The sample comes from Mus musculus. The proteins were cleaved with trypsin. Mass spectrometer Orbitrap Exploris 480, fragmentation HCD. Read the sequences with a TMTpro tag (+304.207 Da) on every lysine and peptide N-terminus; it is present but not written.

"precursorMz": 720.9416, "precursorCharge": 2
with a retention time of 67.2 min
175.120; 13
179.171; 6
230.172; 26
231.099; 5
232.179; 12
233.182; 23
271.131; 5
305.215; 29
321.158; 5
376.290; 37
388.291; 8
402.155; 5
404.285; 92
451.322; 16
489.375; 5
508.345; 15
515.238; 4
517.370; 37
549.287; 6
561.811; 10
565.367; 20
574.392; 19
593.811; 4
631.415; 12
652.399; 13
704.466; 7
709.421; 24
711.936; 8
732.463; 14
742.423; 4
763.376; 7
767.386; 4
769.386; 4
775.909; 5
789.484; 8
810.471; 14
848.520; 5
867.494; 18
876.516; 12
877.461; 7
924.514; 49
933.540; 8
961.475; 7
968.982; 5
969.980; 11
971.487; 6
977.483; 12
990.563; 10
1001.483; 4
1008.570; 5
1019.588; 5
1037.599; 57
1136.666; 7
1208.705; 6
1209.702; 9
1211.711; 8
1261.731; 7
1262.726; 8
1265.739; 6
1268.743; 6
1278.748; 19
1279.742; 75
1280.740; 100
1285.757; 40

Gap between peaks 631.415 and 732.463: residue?
Gap 101.048: threonine (T), residue mass 101.048.

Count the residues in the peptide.
Residues: 10.

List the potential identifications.
VLGGTGSGGK
Match confidence: confident
Alternative assignments: none in contention

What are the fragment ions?
  451.32 y1
  508.35 y2
  565.37 y3
  652.40 y4
  709.42 y5
  810.47 y6
  867.49 y7
  924.51 y8
  1037.60 y9
  404.29 b1
  517.37 b2
  574.39 b3
  631.42 b4
  732.46 b5
  789.48 b6
  876.52 b7
  933.54 b8
  990.56 b9
  1019.59 y9-H2O
  376.29 a1
  489.38 a2
  704.47 a5
  848.52 a7
  711.94 parent-H2O++
  305.22 intact tag